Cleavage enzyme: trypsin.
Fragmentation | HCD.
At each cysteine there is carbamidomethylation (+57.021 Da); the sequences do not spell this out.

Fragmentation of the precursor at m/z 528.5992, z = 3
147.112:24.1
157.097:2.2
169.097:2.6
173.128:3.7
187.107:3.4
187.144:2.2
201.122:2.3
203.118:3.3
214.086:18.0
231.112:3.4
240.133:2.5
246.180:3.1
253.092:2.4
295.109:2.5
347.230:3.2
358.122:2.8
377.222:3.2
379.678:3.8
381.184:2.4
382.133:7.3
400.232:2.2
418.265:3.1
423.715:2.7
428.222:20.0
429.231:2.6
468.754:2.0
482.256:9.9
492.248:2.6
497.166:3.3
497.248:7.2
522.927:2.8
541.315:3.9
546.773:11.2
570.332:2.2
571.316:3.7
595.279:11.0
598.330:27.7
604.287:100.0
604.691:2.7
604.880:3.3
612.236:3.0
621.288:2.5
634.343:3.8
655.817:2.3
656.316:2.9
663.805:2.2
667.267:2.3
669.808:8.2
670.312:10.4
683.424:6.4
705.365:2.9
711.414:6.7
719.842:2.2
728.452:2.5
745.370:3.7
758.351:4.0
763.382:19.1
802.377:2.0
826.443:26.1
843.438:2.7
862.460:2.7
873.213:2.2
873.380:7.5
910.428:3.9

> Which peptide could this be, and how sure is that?
RAAELGLDHEDMVK [0.99]

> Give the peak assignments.
m/z 147.11: y1
m/z 246.18: y2
m/z 253.09: int. DH
m/z 377.22: y3
m/z 379.68: y6 2+
m/z 382.13: int. DHE
m/z 400.23: a4
m/z 428.22: b4
m/z 482.26: b9 2+
m/z 492.25: y4
m/z 522.93: precursor-NH3 3+
m/z 541.32: b5
m/z 546.77: b10 2+
m/z 570.33: a6
m/z 595.28: b11-H2O 2+
m/z 598.33: b6
m/z 604.29: b11 2+
m/z 621.29: y5
m/z 669.81: b12 2+
m/z 670.31: y12-NH3 2+
m/z 711.41: b7
m/z 758.35: y6
m/z 826.44: b8
m/z 873.38: y7

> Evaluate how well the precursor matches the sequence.
Using the theoretical m/z of 528.5997, one obtains an error of -1.0 ppm.

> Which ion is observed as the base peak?
The annotation at m/z 604.287 is b11 2+, which stands for the first 11 residues (RAAELGLDHED), charge 2+.

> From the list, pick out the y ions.
y1, y2, y3, y4, y5, y6 and y7.